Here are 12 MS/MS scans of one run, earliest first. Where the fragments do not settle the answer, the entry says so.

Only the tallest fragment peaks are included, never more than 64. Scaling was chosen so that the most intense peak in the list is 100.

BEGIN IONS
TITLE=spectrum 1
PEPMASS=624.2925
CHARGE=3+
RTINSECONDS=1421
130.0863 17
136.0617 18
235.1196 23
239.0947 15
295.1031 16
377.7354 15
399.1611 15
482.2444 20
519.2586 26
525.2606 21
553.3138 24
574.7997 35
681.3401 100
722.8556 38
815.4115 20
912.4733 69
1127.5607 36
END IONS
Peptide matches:
1. LSQT[Phospho]PHSQPPRPGTC[Carbamidomethyl]K (85%)
Matched intensity: 60%
Neutral mass: 1869.856 Da
Marked peaks:
y1-NH3 130.0863
PH internal 235.1196
y12^2 681.3401
y13-H3PO4^2 722.8556
y7 815.4115
y8 912.4733
y10 1127.5607

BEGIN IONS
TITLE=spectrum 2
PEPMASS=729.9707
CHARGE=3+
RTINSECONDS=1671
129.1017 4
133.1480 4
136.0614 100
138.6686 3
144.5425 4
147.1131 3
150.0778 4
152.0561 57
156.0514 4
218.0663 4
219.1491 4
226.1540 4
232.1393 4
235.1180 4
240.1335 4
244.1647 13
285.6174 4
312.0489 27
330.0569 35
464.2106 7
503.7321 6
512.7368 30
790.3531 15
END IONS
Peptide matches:
1. [Gln->pyro-Glu]-QKS[Phospho]EGGVYHDPHSDDGTAPK (55%)
2. [Gln->pyro-Glu]-QKSEGGVY[Phospho]HDPHSDDGTAPK (35%)
The peaks do not settle the modification site.
Neutral mass: 2186.890 Da
Marked peaks for the first candidate:
y1-H2O 129.1017
y1 147.1131
y2-H2O 226.1540
b2 240.1335
y2 244.1647
y9^2 464.2106
y10-H2O^2 503.7321
y10^2 512.7368
y8 790.3531

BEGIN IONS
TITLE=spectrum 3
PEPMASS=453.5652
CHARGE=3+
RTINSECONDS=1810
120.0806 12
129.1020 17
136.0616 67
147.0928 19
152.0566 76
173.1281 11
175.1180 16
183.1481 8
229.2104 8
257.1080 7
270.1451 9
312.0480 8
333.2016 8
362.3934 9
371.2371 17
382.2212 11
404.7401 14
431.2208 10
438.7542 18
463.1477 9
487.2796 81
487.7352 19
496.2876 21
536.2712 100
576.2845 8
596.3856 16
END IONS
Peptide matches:
1. SSLPPNS[Phospho]PKPVR (90%)
Matched intensity: 47%
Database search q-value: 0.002
Neutral mass: 1357.674 Da
Marked peaks:
y1 175.1180
b3-H2O 270.1451
y6-H3PO4^2 333.2016
y3 371.2371
y8-H3PO4^2 438.7542
y9-H3PO4^2 487.2796
y8^2 487.7352
y9^2 536.2712
y5 596.3856

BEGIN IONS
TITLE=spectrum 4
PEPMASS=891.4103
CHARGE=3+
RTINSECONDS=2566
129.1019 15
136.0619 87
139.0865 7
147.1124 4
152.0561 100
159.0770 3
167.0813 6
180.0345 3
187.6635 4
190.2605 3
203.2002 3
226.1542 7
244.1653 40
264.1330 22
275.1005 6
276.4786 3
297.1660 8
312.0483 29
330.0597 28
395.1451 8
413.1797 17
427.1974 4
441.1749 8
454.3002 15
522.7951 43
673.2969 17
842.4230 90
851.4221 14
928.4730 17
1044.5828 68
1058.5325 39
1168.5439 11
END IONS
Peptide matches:
1. EYS[Phospho]PPYAPSHQQYPPSHATPLPK (85%)
Matched intensity: 35%
Neutral mass: 2671.209 Da
Marked peaks:
y1-H2O 129.1019
y1 147.1124
y2-H2O 226.1542
y2 244.1653
b2-H2O 275.1005
y4 454.3002
y10^2 522.7951
y17^2 928.4730
y10 1044.5828
y19^2 1058.5325

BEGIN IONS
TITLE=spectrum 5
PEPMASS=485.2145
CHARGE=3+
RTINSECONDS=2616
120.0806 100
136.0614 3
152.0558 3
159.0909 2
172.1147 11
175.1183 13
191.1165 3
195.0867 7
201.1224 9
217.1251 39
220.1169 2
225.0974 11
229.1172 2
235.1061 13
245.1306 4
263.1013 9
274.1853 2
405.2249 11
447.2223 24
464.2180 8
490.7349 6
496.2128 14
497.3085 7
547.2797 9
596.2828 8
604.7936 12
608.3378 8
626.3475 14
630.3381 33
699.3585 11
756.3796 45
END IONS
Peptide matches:
1. FDLSHGS[Phospho]PQMVR (99%)
Matched intensity: 75%
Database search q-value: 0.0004
Neutral mass: 1452.622 Da
Marked peaks:
immonium F 120.0806
y1 175.1183
HG internal 195.0867
LS internal 201.1224
SH internal 225.0974
DL internal 229.1172
a2 235.1061
b2 263.1013
y2 274.1853
y3 405.2249
y8-H3PO4^2 447.2223
y9-H3PO4^2 490.7349
y8^2 496.2128
y10-H3PO4^2 547.2797
y11-H3PO4^2 604.7936
y5 630.3381
y6-H3PO4 699.3585
y7-H3PO4 756.3796

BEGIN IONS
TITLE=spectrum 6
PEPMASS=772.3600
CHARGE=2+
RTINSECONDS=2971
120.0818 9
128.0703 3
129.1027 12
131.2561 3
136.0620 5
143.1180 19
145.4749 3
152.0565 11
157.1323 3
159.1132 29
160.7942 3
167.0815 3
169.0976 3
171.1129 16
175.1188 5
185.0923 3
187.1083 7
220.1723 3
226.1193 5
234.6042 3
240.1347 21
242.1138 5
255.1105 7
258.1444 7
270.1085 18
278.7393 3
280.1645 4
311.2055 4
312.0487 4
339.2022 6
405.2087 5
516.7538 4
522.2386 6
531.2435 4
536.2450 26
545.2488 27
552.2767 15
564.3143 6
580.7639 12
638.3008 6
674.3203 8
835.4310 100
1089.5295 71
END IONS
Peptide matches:
1. AVSVGS[Phospho]QPSVFTER (99%)
Matched intensity: 64%
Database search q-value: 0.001
Neutral mass: 1542.705 Da
Marked peaks:
immonium F 120.0818
a2 143.1180
VS-CO internal 159.1132
PS-H2O internal 167.0815
VS-H2O internal 169.0976
b2 171.1129
y1 175.1188
PS internal 185.0923
VS internal 187.1083
QP internal 226.1193
b3-H2O 240.1347
b3 258.1444
b4-H2O 339.2022
y3 405.2087
y9-H3PO4^2 516.7538
y4 552.2767
y7 835.4310
y10-H3PO4 1089.5295

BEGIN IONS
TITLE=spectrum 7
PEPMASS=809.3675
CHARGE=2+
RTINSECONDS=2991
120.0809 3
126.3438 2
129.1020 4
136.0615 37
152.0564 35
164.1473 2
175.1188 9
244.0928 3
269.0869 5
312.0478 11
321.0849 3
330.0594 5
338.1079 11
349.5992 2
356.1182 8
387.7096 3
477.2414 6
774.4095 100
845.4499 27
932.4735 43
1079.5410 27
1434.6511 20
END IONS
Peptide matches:
1. LS[Phospho]NGSFSAPSLTNSR (60%)
2. LSNGS[Phospho]FSAPSLTNSR (25%)
The peaks do not settle the modification site.
Neutral mass: 1616.720 Da
Marked peaks for the first candidate:
immonium F 120.0809
y1 175.1188
y7^2 387.7096
y4 477.2414
y7 774.4095
y8 845.4499
y9 932.4735
y10 1079.5410

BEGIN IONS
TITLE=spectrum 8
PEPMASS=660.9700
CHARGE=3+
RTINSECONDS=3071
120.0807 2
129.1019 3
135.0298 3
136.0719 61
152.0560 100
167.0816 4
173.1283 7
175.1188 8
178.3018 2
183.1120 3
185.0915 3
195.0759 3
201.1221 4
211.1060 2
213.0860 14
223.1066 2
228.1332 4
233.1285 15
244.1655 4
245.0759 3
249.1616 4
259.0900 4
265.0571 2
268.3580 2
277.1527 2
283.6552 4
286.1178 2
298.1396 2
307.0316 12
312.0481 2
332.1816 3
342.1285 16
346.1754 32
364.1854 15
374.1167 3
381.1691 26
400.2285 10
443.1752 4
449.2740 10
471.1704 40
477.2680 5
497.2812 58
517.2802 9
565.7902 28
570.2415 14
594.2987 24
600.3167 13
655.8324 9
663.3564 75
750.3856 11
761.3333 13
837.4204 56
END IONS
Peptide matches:
1. ISYIPDEEVSSPS[Phospho]PPQR (99%)
Matched intensity: 59%
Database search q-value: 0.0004
Neutral mass: 1979.888 Da
Marked peaks:
SP-H2O internal 167.0816
a2 173.1283
y1 175.1188
b2-H2O 183.1120
SP internal 185.0915
b2 201.1221
PD internal 213.0860
DE internal 245.0759
EE internal 259.0900
PS[Phospho] internal 265.0571
YI internal 277.1527
y5-H3PO4^2 283.6552
y6-H3PO4^2 332.1816
PDE internal 342.1285
b3-H2O 346.1754
b3 364.1854
DEE internal 374.1167
y6^2 381.1691
y3 400.2285
a4 449.2740
PDEE internal 471.1704
b4 477.2680
y4 497.2812
PDEEV internal 570.2415
y6-H3PO4 663.3564
y7-H3PO4 750.3856
y6 761.3333
y8-H3PO4 837.4204

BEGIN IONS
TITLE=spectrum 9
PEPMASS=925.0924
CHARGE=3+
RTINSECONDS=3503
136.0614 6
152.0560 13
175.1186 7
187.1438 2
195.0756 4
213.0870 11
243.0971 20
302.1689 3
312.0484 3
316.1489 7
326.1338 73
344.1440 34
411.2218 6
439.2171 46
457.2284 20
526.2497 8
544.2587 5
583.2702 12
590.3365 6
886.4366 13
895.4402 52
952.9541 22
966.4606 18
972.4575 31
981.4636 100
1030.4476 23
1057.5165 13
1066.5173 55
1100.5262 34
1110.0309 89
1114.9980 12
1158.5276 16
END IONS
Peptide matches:
1. [Acetyl]-AETLSGLGDSGAAGAAALSSASS[Phospho]ETGTRR (25%)
2. [Acetyl]-AETLSGLGDSGAAGAAALSSAS[Phospho]SETGTRR (25%)
3. [Acetyl]-AETLSGLGDSGAAGAAALSS[Phospho]ASSETGTRR (25%)
4. [Acetyl]-AETLSGLGDSGAAGAAALS[Phospho]SASSETGTRR (5%)
The peaks do not settle the modification site.
Neutral mass: 2772.255 Da
Marked peaks for the first candidate:
y1 175.1186
b2 243.0971
TLS internal 302.1689
a3 316.1489
b3-H2O 326.1338
b3 344.1440
b4-H2O 439.2171
b4 457.2284
b5-H2O 526.2497
b5 544.2587
b6-H2O 583.2702
y5 590.3365
y20-H3PO4^2 895.4402
y21-H3PO4^2 952.9541
y22-H3PO4^2 981.4636
y22^2 1030.4476
y24-H3PO4^2 1066.5173
y25-H3PO4^2 1110.0309

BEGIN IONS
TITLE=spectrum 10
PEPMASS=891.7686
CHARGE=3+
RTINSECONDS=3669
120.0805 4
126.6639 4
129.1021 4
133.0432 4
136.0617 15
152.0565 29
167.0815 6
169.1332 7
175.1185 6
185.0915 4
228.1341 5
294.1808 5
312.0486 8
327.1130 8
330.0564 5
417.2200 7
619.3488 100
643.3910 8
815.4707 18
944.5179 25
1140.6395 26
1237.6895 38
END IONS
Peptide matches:
1. VQLSES[Phospho]PASLPSC[Carbamidomethyl]PPVETALINQR (50%)
2. VQLSESPAS[Phospho]LPSC[Carbamidomethyl]PPVETALINQR (15%)
3. VQLS[Phospho]ESPASLPSC[Carbamidomethyl]PPVETALINQR (15%)
The peaks do not settle the modification site.
Neutral mass: 2672.284 Da
Marked peaks for the first candidate:
immonium C(cam) 133.0432
PS-H2O internal 167.0815
y1 175.1185
PS internal 185.0915
b2 228.1341
PPV internal 294.1808
y3 417.2200
y11^2 619.3488
y5 643.3910
y7 815.4707
y8 944.5179
y10 1140.6395
y11 1237.6895

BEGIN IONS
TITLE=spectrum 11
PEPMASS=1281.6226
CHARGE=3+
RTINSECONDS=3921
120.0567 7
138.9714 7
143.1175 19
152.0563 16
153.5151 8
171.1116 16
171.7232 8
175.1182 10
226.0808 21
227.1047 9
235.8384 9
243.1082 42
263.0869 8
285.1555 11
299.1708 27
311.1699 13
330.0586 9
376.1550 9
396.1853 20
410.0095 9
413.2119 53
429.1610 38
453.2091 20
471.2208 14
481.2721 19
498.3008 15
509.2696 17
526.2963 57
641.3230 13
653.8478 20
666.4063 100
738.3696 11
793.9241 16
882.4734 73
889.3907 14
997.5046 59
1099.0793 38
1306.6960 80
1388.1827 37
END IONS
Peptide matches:
1. GIQNIDPESDPYVTPGSVLGGTATS[Phospho]PIVDTDHQLLR (50%)
2. GIQNIDPESDPYVT[Phospho]PGSVLGGTATSPIVDTDHQLLR (15%)
3. GIQNIDPESDPYVTPGSVLGGT[Phospho]ATSPIVDTDHQLLR (10%)
4. GIQNIDPESDPYVTPGSVLGGTAT[Phospho]SPIVDTDHQLLR (5%)
The peaks do not settle the modification site.
Neutral mass: 3841.846 Da
Marked peaks for the first candidate:
a2 143.1175
b2 171.1116
y1 175.1182
QN internal 243.1082
b3 299.1708
b4-NH3 396.1853
b4 413.2119
DPES internal 429.1610
QNID internal 471.2208
a5 498.3008
b5-NH3 509.2696
b5 526.2963
b6 641.3230
y11^2 653.8478
y5 666.4063
b7 738.3696
y7 882.4734
y8 997.5046
y11 1306.6960

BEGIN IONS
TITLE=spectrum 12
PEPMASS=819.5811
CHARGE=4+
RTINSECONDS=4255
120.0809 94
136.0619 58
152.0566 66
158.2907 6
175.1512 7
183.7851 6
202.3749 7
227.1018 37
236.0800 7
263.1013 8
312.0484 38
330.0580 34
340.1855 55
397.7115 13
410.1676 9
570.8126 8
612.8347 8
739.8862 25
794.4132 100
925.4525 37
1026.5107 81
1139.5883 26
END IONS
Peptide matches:
1. GDMS[Phospho]DEDDENEFFDAPEIITMPENLGHK (60%)
Neutral mass: 3274.295 Da
Marked peaks:
immonium F 120.0809
PE internal 227.1018
FD internal 263.1013
PEI internal 340.1855
y7^2 397.7115
FFD internal 410.1676
y13^2 739.8862
y7 794.4132
y8 925.4525
y9 1026.5107
y10 1139.5883

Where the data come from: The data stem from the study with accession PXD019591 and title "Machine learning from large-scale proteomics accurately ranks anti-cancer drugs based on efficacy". The sample was prepared from Homo sapiens. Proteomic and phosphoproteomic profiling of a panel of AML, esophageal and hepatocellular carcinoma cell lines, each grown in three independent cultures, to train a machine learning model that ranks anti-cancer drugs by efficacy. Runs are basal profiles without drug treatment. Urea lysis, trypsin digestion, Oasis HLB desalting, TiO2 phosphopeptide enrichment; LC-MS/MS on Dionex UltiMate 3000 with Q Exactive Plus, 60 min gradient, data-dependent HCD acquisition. Recorded for this sample: material: cancer cell line. Peptides were generated by digestion with trypsin. Spectrometer: Q Exactive Plus.